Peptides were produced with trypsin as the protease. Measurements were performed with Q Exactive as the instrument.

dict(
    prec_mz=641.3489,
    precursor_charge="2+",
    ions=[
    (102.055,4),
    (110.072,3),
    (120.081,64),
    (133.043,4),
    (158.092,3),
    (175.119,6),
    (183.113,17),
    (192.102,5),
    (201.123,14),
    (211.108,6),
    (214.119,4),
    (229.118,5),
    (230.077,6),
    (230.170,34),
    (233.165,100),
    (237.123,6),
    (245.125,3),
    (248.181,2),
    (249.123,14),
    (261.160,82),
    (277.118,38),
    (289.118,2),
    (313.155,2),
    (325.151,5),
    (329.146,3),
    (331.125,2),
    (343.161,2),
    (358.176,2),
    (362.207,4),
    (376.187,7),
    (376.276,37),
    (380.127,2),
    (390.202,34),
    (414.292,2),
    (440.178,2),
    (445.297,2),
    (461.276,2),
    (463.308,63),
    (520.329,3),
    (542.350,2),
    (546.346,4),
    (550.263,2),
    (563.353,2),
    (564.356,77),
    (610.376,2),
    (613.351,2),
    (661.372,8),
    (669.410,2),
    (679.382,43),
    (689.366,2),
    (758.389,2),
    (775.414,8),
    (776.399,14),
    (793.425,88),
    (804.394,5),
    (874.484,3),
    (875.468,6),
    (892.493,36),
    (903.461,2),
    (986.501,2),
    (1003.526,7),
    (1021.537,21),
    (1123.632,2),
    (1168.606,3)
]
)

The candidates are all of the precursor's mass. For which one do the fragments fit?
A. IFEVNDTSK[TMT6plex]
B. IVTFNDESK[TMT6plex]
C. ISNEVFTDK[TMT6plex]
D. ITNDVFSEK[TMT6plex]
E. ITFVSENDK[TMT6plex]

The answer is A, IFEVNDTSK[TMT6plex]. Totals of matched b and y ions: 10 for A, 4 for B, 3 for C, 2 for D and 4 for E.

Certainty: 99%
Peak identities:
y_1 376.276
y_2 463.308
y_3 564.356
y_4 679.382
y_5 793.425
y_6 892.493
y_7 1021.537
y_8 1168.606
b_2 261.160
b_3 390.202
y_2-H2O 445.297
y_3-H2O 546.346
y_4-H2O 661.372
y_5-H2O 775.414
y_5-NH3 776.399
y_6-H2O 874.484
y_6-NH3 875.468
y_7-H2O 1003.526
a_2 233.165
a_3 362.207
internal-EV-CO 201.123
internal-EV-H2O 211.108
internal-VN 214.119
internal-EV 229.118
internal-ND 230.077
internal-FE-CO 249.123
internal-FE 277.118
internal-EVN-H2O 325.151
internal-VND 329.146
internal-NDT 331.125
internal-EVN 343.161
internal-FEV-H2O 358.176
internal-FEV 376.187
imm E 102.055
imm F 120.081
cleaved tag 230.170